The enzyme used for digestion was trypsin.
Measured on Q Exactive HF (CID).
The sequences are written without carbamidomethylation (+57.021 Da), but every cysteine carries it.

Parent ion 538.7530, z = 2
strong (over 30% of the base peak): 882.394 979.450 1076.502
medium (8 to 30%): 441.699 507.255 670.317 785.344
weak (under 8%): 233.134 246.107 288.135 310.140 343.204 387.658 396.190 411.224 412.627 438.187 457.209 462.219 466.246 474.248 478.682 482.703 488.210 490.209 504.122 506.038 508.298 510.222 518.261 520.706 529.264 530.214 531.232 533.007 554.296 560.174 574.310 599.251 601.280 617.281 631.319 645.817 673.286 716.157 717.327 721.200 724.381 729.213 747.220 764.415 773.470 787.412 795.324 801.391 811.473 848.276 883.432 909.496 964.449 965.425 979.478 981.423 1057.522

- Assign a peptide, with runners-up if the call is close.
  PPPDYGTSSR (99%)

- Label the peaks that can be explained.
  507.255 [y5] | 670.317 [y6] | 785.344 [y7] | 882.394 [y8] | 441.699 [y8 2+] | 979.450 [y9] | 1076.502 [p] | 246.107 [int(GTS)] | 310.140 [int(PPD)]

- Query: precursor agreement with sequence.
  By calculation the m/z is 538.7540, which means an error of -1.8 ppm.